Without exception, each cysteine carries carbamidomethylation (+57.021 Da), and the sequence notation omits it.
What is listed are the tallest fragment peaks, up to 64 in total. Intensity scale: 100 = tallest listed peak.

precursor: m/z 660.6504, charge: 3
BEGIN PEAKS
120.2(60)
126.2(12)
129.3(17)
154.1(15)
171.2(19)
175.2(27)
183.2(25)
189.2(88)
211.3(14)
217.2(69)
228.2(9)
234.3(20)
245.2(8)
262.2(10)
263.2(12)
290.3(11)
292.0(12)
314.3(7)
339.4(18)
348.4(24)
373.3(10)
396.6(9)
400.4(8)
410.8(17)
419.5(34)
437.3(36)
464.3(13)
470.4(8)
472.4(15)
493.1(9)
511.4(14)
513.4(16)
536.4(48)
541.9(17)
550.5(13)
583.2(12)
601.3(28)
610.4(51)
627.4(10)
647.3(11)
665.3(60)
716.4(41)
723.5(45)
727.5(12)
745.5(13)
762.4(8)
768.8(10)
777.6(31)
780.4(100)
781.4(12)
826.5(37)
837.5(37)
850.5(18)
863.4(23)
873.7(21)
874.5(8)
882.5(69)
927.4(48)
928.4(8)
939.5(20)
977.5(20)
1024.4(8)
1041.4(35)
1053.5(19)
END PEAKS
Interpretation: SEPIKGDVLNFDEVM[Oxidation]DR, probability 99%
Modifications: oxidation on M15
Chemical formula: C84H134N22O31S
Intensity explained: 56%
Cleavages seen: 13 of 16
Measured neutral mass: 1978.929 Da
Order not shown by the fragments: S1-E2, K5-D7
Fragment ions:
imm(F): 120.2
y1: 175.2
a2: 189.2
b2: 217.2
y2: 290.3
b3: 314.3
y3: 437.3
y7²⁺: 464.3
b9²⁺: 470.4
y4: 536.4
b11²⁺: 601.3
y10²⁺: 627.4
y5-H2O: 647.3
y5: 665.3
b7: 727.5
y13²⁺: 777.6
y6: 780.4
y6 M+1: 781.4
b8: 826.5
y15²⁺: 882.5
y7: 927.4
y7 M+1: 928.4
b9: 939.5
y8-NH3: 1024.4
y8: 1041.4
b10: 1053.5

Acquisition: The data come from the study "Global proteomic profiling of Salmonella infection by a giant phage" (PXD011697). Sample conditions: organism: Salmonella enterica serovar Typhimurium; material: cells; medium: M9CA medium with glucose. Cleaved with trypsin. Mass spectrometer: Orbitrap Fusion Lumos. Fragment tolerance: 0.5 m/z.